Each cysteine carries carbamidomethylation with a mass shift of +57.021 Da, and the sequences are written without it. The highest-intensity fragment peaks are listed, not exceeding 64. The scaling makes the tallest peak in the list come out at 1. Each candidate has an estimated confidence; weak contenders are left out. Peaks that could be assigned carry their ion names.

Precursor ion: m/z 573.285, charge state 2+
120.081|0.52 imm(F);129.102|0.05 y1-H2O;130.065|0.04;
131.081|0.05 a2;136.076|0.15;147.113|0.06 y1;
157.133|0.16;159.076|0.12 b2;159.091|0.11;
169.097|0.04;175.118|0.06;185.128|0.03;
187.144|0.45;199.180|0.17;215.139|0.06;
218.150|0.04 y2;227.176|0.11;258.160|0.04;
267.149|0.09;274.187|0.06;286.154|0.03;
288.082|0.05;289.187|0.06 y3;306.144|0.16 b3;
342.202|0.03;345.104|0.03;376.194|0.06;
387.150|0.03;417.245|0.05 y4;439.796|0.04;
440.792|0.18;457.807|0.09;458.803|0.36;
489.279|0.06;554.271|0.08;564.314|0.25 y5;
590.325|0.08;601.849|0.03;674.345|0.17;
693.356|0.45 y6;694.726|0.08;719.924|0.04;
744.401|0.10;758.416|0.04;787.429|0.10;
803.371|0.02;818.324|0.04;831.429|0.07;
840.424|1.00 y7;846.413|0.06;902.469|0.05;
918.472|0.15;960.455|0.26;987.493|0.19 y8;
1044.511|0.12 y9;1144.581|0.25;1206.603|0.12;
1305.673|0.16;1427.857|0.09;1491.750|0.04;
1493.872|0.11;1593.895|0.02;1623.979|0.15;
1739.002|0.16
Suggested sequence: TGFFEFQAAK [near certain, 99%]
Modified residues: none
Molecular formula: C55H76N12O15
Theoretical neutral mass: 1144.5553 Da
Share of listed intensity explained: 38%
Cleavages seen: 9 of 9
Neutral mass: 1144.555 Da
Residues whose order the peaks leave open: none

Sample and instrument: Sample origin: Homo sapiens. Sample conditions: strain: Jurkat T cells with Raji B cells; material: cell lysate; extract: Strep-Tactin affinity purification of PD-1 complexes. The sample was digested using trypsin. The data come from Orbitrap Fusion Lumos. The peak lists were processed by MaxQuant, which moves fragments of known charge to their 1+ m/z.